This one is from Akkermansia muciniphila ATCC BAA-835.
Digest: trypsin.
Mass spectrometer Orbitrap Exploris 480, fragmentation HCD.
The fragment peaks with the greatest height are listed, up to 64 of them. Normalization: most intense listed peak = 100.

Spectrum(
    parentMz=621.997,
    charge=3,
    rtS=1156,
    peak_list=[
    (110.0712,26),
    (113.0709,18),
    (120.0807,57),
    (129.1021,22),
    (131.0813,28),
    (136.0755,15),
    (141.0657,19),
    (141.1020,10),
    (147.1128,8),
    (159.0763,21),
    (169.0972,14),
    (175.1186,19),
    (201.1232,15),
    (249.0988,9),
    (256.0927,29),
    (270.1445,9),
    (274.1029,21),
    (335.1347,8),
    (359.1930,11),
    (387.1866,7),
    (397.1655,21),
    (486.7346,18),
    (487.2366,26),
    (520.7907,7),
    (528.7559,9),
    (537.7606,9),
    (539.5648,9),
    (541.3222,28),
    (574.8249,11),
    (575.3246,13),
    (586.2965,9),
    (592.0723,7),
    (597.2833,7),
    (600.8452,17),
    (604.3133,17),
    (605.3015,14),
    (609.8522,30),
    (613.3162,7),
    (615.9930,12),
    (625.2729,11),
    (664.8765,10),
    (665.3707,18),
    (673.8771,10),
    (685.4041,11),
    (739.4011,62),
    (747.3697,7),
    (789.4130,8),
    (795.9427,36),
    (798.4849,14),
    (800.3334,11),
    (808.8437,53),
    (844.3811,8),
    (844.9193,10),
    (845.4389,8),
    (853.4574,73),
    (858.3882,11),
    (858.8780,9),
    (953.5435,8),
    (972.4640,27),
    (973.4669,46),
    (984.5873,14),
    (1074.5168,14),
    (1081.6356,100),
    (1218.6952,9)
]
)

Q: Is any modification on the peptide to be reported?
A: No modifications to list.

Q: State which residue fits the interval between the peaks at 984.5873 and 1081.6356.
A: Observed 97.0483, residue mass 97.0528, matched to proline (P).

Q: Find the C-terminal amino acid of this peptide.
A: That is lysine (K).

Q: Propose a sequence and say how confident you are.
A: GTDIMQHPSVIVRPGEK (prob. 0.99)

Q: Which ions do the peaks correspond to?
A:
110.0712 → Imm-H
129.1021 → y1-H2O
131.0813 → a2
141.0657 → b2-H2O
147.1128 → y1
159.0763 → b2
256.0927 → b3-H2O
274.1029 → b3
359.1930 → a4
387.1866 → b4
397.1655 → internal MQH
541.3222 → y10++
600.8452 → y11-H2O++
609.8522 → y11++
615.9930 → prec-H2O+++
664.8765 → y12-H2O++
665.3707 → y12-NH3++
673.8771 → y12++
685.4041 → y6
739.4011 → y13++
795.9427 → y14++
798.4849 → y7
853.4574 → y15++
984.5873 → y9
1081.6356 → y10
1218.6952 → y11

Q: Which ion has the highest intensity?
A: Ion: y10. m/z: 1081.6356. Corresponds to the last 10 residues (PSVIVRPGEK), charge 1+.